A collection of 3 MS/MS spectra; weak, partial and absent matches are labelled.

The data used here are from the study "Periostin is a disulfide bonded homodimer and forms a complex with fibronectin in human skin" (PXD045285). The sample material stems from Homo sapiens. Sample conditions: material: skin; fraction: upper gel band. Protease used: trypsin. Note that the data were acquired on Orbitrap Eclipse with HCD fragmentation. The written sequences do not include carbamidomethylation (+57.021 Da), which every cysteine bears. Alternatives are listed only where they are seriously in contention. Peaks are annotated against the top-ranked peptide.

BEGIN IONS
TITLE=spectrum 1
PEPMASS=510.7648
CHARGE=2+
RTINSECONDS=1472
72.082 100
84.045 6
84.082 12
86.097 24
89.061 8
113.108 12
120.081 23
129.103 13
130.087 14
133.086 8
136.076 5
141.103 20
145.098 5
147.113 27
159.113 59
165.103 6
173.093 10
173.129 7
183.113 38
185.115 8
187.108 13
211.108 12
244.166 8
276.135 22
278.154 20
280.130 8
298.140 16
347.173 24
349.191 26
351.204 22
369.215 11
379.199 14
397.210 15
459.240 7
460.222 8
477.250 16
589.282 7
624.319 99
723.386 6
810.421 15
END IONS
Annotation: y1 (147.113), y2 (278.154), y3 (349.191), y4 (477.250), y5 (624.319), y6 (723.386), y7 (810.421), b2 (211.108), b3 (298.140), b4 (397.210), y1-H2O (129.103), y1-NH3 (130.087), y4-H2O (459.240), y4-NH3 (460.222), b3-H2O (280.130), b4-H2O (379.199), a1 (84.045), a2 (183.113), a4 (369.215), int(VS-CO) (159.113), int(VS) (187.108), int(FQ) (276.135), int(FQA) (347.173), immonium V (72.082), immonium K-NH3 (84.082), immonium F (120.081)
Peptide: [-17.0265]-QVSVFQAMK, probability 99%
Formula: C46H73N11O13S; Source protein: Epiplakin (EPPK1, P58107)

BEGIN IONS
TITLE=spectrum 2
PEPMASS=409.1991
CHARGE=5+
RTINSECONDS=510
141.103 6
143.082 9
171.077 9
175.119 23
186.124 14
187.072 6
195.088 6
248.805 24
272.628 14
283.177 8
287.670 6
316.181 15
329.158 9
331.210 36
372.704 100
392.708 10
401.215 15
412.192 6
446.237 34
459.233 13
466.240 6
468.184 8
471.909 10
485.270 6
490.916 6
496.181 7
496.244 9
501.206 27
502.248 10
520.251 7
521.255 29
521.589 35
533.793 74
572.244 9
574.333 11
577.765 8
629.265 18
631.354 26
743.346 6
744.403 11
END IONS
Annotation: -
Peptide: no reliable match

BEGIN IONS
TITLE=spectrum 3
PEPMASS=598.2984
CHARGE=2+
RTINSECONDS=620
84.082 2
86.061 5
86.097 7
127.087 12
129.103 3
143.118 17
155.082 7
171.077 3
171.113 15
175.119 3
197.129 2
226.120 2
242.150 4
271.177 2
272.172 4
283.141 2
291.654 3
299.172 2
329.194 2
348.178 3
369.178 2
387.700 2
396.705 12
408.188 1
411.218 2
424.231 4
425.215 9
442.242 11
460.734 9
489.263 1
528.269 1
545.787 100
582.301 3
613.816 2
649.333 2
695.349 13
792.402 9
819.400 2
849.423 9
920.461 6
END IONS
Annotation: -
Peptide: not identified